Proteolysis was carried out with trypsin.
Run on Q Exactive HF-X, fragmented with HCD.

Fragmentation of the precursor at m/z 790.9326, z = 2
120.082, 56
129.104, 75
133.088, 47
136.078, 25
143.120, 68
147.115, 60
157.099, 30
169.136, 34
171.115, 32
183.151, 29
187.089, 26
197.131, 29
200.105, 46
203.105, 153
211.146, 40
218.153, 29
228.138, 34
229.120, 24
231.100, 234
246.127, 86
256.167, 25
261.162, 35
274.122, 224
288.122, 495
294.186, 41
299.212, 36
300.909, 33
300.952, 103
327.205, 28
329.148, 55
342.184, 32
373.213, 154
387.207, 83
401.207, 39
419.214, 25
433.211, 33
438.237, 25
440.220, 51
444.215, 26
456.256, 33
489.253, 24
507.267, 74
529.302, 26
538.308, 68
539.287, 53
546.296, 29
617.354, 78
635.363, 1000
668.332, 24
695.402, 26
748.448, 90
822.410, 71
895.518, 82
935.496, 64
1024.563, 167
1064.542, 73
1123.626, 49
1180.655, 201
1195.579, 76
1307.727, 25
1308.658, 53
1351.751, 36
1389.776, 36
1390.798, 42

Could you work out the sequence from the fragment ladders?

Precursor neutral mass is 1579.851 Da (m/z 790.9326, charge state 2+).

y ladder, starting at 19.018 for water plus a proton, read from the C-terminus:
y1 147.115: +128.097 = K
y2 294.186: +147.071 = F
y4 538.308: +244.122 = a mass that would fit F + P, or L/I + M
y5 635.363: +97.055 = P
y6 748.448: +113.085 = L/I
y7 895.518: +147.070 = F
y8 1024.563: +129.045 = E
y9 1123.626: +99.063 = V
y10 1180.655: +57.029 = G
Last y -> MH+ (whole peptide): 400.20 = an unread stretch

The b ions, taken from the N-terminus, build up from a proton (1.007):
b2 231.100: +230.093 = a mass that would fit E + T, or M + V
b3 288.122: +57.022 = G
b4 401.207: +113.085 = L/I

So far the sequence reads (230.093 Da)GLGVEFLP(244.122 Da)FK, with masses in place of the unread parts. Mass does not tell L from I, so L stands for either.

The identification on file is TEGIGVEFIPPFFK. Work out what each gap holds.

TE weighs 230.090, for the gap of 230.093.
PF weighs 244.121, for the gap of 244.122.
The whole peptide comes to 1579.829 Da, against 1579.851 measured.

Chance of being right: 99%
Annotated peaks: 635.363 is y5, 288.122 is b3, 231.100 is b2, 1180.655 is y10, 1024.563 is y8, 373.213 is a4, 203.105 is a2, 748.448 is y6, 895.518 is y7, 129.104 is y1-H2O, 538.308 is y4, 143.120 is internal GI-CO, 147.115 is y1, 120.082 is imm(F), 539.287 is b6-H2O, 440.220 is b5-H2O, 1123.626 is y9, 294.186 is y2, 211.146 is internal IP, 401.207 is b4, 261.162 is internal FI, 228.138 is internal GIG, 433.211 is internal GVEF, 342.184 is internal PPF, 171.115 is internal GI, 157.099 is internal GV, 183.151 is internal IP-CO, 327.205 is internal GIGV, 489.253 is internal PPFF, 668.332 is b7-H2O, 229.120 is internal VE
Apparently also in the isolation window: SWLMELAEEQFAK (2+), giving 218.153 is y2, 274.122 is b2, 387.207 is b3, 822.410 is y7, 935.496 is y8, 1064.542 is y9, 1195.579 is y10, 1308.658 is y11